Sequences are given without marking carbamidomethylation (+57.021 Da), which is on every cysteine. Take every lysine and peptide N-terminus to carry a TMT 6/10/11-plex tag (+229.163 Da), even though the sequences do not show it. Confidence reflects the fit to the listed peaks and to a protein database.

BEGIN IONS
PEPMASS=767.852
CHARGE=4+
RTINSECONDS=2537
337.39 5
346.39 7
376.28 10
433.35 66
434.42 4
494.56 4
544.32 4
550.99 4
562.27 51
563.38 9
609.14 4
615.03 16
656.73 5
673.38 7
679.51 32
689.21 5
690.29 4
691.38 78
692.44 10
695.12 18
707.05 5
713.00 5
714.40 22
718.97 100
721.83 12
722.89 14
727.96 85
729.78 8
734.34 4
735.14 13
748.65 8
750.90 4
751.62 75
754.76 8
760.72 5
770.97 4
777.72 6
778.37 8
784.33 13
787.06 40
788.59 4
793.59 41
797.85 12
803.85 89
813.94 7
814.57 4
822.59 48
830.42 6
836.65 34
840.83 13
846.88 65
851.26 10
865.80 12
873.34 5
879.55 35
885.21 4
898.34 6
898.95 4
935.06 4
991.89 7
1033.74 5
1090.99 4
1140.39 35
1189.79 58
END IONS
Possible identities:
#1 GPGAPGLAHLQESQAGS[Phospho]DT[Phospho]DVEEGK 98%
PTMs: phosphorylation on S17 and phosphorylation on T19 | Calculated mass: 3067.3943 Da | Intensity explained: 40% | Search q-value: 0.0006 | Residues the ladder does not order: G1-L10, S17-D18, T19-V21
Fragment annotation:
ion	m/z
y4	691.38
y2	433.35
b21++	1189.79
y3	562.27
b15++	822.59
b14++	787.06
b20++ or b21-H3PO4++	1140.39
b12++	679.51
b11++	615.03
b13++	722.89
b16++	851.26
y1	376.28
y4 M+1	692.44
y3 M+1	563.38
b14-NH3++ or b14-H2O++	778.37
y4++	346.39
b18++	991.89
y4-H2O	673.38
b19-H3PO4++	1033.74
b20-H3PO4++	1090.99
y2 M+1	434.42
b10++	550.99

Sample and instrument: Origin (species): Homo sapiens. Nuclear/cytosolic fractionation; LysC/trypsin digestion, TMT labelling and pooling, Fe-NTA phosphopeptide enrichment, high-pH reversed-phase fractionation (6 fractions); nanoLC on Accucore150 C18, Orbitrap Fusion Lumos, SPS-MS3 TMT. Conditions of this sample: strain: HEK293T; material: cells; extract: phosphopeptide enrichment (Fe-NTA); fraction: 6. Cleaved with trypsin. Mass spectrometer: Orbitrap Fusion Lumos. Fragmentation method: CID. Low-resolution MS/MS; allow 0.5 m/z on fragment masses.